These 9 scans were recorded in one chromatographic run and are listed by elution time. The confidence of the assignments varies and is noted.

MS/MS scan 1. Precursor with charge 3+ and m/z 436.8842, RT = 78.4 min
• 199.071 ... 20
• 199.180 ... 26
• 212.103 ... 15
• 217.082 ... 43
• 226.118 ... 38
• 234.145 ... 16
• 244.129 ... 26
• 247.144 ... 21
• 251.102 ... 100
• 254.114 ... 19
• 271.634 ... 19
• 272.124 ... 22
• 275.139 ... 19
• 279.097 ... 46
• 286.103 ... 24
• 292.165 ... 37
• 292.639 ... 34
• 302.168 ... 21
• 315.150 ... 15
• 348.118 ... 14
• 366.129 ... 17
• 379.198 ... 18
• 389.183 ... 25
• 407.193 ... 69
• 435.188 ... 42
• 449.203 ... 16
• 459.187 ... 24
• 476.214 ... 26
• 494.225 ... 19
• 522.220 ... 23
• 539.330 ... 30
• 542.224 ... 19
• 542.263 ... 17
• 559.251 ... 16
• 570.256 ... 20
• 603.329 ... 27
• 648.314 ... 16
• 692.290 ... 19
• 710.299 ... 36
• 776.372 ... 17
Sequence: HFDDVAAHLQR [60%]
Marked peaks: b10-NH3++ = 559.251

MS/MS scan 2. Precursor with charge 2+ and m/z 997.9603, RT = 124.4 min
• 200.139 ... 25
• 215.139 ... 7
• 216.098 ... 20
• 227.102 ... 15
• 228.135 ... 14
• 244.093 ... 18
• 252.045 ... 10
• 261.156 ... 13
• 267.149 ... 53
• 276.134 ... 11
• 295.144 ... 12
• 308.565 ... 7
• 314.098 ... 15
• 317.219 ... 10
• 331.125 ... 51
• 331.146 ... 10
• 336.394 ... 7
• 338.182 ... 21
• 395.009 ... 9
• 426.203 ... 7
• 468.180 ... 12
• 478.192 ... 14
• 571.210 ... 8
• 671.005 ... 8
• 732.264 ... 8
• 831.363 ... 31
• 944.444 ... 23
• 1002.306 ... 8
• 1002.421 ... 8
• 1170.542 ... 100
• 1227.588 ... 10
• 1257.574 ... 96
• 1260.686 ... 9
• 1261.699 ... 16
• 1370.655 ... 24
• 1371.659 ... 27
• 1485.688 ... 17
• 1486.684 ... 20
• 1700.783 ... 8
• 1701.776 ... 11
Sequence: FFSQDISPEISYNEYR [99%]
Marked peaks: internal-SQ = 216.098; internal-PE = 227.102; internal-QD = 244.093; a2 = 267.149; b2 = 295.144; internal-SQD = 331.125; y2 = 338.182; internal-FSQD = 478.192; y6 = 831.363; y7 = 944.444; y9 = 1170.542; y10 = 1257.574; y11 = 1370.655; y11 isotope = 1371.659; y12 = 1485.688; y12 isotope = 1486.684; y14 = 1700.783; y14 isotope = 1701.776

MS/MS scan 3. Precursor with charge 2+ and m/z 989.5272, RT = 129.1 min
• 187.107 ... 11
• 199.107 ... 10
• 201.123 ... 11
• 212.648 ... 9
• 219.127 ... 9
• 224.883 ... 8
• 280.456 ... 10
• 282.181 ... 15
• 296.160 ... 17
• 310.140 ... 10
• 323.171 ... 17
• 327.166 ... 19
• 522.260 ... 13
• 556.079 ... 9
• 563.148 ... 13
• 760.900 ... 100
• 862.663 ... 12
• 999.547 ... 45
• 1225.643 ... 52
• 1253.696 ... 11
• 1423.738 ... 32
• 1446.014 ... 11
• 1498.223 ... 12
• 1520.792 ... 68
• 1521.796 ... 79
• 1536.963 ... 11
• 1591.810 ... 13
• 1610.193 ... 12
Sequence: ISVSAPPTPEPLVLSGEER [90%]
Marked peaks: internal-SV = 187.107; internal-PT = 199.107; b2 = 201.123; b3-H2O = 282.181; internal-PPT = 296.160; y14++ = 760.900; y9 = 999.547; y11 = 1225.643; y13 = 1423.738; y14 = 1520.792; y14 isotope = 1521.796

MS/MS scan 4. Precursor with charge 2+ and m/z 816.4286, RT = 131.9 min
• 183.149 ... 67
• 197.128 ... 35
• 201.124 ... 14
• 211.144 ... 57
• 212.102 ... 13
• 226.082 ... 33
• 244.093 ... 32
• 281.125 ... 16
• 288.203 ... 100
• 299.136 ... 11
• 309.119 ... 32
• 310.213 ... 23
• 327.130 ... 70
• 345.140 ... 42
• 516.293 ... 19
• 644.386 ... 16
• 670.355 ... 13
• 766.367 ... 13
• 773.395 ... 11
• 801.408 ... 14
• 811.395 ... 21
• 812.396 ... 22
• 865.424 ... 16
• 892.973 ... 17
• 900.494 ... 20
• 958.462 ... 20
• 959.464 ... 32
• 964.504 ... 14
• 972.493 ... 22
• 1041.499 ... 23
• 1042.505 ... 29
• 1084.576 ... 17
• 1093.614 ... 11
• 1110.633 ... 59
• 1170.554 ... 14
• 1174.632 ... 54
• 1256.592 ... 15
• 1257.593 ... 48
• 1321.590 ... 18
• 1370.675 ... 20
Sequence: ENTLPIVVMNM[+15.9949]NIK [45%]; else ENTLPIVVM[+15.9949]NMNIK [45%]
Marked peaks (first sequence): b2-H2O = 226.082; b2 = 244.093; internal-PIV = 310.213; b3-H2O = 327.130; b3 = 345.140; y6 = 766.367; y7 = 865.424; y8-CH4SO = 900.494; y8 = 964.504; y10-CH4SO = 1110.633; y10 = 1174.632

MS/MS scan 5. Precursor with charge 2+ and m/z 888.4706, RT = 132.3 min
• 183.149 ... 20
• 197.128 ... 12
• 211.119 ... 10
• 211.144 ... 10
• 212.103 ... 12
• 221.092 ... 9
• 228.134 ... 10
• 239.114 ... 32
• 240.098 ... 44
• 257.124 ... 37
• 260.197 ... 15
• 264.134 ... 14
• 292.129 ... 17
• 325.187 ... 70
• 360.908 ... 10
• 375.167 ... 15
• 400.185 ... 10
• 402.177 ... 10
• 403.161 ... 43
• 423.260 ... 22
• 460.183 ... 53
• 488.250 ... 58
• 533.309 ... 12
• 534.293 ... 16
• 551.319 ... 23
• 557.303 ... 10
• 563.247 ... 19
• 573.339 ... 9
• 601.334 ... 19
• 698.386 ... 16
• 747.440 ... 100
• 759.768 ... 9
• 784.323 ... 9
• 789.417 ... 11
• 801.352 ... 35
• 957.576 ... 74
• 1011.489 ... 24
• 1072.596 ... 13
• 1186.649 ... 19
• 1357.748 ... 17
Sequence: QQYGLNDPLPVQYIK [99%]
Marked peaks: internal-PL-CO = 183.149; internal-PV = 197.128; internal-PL = 211.144; internal-YG = 221.092; internal-LN = 228.134; b2-H2O = 239.114; b2-NH3 = 240.098; b2 = 257.124; y2 = 260.197; internal-QY-CO = 264.134; internal-QY = 292.129; internal-PVQ = 325.187; internal-GLND = 400.185; b3-H2O = 402.177; b3-NH3 = 403.161; y3 = 423.260; b4-NH3 = 460.183; internal-PVQY = 488.250; y4-H2O = 533.309; y4-NH3 = 534.293; y4 = 551.319; internal-PVQYI = 601.334; internal-PLPVQY = 698.386; y6 = 747.440; b7-H2O = 801.352; y8 = 957.576; b9-H2O = 1011.489; y9 = 1072.596; y10 = 1186.649

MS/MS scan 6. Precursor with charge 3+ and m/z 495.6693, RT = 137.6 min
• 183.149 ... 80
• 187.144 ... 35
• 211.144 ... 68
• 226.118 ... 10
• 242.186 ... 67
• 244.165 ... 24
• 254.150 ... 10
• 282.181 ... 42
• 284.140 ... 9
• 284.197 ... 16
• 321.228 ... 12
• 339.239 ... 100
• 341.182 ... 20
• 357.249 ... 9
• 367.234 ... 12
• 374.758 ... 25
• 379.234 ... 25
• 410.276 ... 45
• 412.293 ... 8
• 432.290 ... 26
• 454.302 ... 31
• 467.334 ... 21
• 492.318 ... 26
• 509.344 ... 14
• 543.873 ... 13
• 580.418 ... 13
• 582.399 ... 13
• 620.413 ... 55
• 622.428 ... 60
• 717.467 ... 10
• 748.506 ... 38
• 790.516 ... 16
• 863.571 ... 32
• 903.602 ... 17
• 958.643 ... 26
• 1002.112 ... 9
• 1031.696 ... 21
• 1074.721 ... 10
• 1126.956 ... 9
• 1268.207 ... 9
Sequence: GILKPLPALKPIKP [99%]
Marked peaks: y2 = 244.165; internal-LPA = 282.181; b3 = 284.197; y3-H2O = 339.239; y3 = 357.249; internal-PLPA = 379.234; internal-PALK = 410.276; b4 = 412.293; y8++ = 432.290; y4 = 454.302; internal-KPIK = 467.334; b5-NH3 = 492.318; b5 = 509.344; y5 = 582.399; internal-PLPALK = 620.413; b6 = 622.428; b8 = 790.516; y8 = 863.571; b9 = 903.602; b10 = 1031.696

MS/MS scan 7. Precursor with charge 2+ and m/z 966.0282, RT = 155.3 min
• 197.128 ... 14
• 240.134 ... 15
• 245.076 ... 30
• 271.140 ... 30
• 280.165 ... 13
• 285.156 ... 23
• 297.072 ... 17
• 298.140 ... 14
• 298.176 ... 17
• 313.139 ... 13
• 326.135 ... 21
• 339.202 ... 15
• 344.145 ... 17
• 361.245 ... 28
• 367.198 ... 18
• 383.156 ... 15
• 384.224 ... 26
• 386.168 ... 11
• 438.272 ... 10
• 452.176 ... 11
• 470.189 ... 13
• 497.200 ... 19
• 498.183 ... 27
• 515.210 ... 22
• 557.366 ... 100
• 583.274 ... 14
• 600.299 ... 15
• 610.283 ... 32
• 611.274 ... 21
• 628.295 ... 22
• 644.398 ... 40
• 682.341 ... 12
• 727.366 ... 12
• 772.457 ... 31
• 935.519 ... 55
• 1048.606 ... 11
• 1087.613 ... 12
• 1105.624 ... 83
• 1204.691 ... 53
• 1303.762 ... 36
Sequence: EDVGNIVVGIYGASPVTLK [99%]
Marked peaks: internal-PV = 197.128; b2 = 245.076; internal-VGN = 271.140; internal-PVT-H2O = 280.165; internal-GNI = 285.156; internal-PVT = 298.176; b3-H2O = 326.135; b3 = 344.145; y3 = 361.245; b4-H2O = 383.156; internal-VGNI = 384.224; internal-DVGN = 386.168; b5-H2O = 497.200; b5-NH3 = 498.183; b5 = 515.210; y5 = 557.366; a6 = 600.299; b6-H2O = 610.283; b6 = 628.295; y6 = 644.398; b7 = 727.366; y8 = 772.457; y9 = 935.519; y10 = 1048.606; y11-H2O = 1087.613; y11 = 1105.624; y12 = 1204.691; y13 = 1303.762

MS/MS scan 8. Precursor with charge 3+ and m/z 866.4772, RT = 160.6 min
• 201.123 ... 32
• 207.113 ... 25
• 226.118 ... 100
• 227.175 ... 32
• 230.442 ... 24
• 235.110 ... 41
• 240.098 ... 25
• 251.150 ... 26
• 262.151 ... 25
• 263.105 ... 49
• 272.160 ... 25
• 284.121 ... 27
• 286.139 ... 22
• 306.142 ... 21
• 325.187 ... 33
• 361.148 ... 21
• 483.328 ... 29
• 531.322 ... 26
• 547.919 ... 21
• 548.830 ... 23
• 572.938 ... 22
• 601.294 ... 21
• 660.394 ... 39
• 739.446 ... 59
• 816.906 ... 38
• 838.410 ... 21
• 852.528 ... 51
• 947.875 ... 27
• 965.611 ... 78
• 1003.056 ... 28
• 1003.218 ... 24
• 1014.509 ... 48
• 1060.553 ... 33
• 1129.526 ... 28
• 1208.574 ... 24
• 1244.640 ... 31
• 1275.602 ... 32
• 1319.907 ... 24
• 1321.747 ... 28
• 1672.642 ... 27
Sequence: KIVAAQQLLPQVTM[+15.9949]DDAVLTDIAK [90%]
Marked peaks: y2-NH3 = 201.123; internal-DAV = 286.139; internal-PQV = 325.187; b5 = 483.328; y6 = 660.394; b7 = 739.446; y15++ = 816.906; b8 = 852.528; b9 = 965.611; y10 = 1060.553; y12-CH4SO = 1244.640

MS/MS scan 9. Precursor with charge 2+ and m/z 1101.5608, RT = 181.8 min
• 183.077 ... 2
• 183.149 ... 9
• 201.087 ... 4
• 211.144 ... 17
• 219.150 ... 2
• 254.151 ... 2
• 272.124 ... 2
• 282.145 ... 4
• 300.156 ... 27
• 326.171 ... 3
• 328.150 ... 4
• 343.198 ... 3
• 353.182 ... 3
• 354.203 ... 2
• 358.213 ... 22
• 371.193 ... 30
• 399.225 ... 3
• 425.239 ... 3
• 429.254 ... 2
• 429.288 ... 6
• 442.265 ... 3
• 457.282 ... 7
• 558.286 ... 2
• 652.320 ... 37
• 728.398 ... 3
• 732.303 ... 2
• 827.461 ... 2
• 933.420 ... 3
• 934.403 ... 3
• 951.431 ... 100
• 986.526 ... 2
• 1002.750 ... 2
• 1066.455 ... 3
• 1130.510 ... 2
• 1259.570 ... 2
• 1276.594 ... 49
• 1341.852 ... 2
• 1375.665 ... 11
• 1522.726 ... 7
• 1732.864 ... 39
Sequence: AVEAVPLFVPLDPSDGWSFR [90%]
Marked peaks: internal-EA-H2O = 183.077; internal-PL-CO = 183.149; internal-EA = 201.087; internal-PL = 211.144; b3-H2O = 282.145; b3 = 300.156; internal-PLD = 326.171; a4 = 343.198; b4-H2O = 353.182; internal-PLF = 358.213; b4 = 371.193; internal-VEAV = 399.225; internal-VPLD = 425.239; internal-VPLF = 457.282; y5 = 652.320; b8 = 827.461; y8-H2O = 933.420; y8-NH3 = 934.403; y8 = 951.431; y9 = 1066.455; y11-NH3 = 1259.570; y11 = 1276.594; y12 = 1375.665; y13 = 1522.726; y15 = 1732.864

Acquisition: Sample origin: Chlorobaculum tepidum TLS. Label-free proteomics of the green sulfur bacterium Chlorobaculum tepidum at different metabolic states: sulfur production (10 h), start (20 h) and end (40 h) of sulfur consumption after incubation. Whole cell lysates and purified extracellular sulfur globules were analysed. Sample conditions: material: whole cell lysate; time: 20 hours post incubation. Protease: trypsin. These are HCD spectra.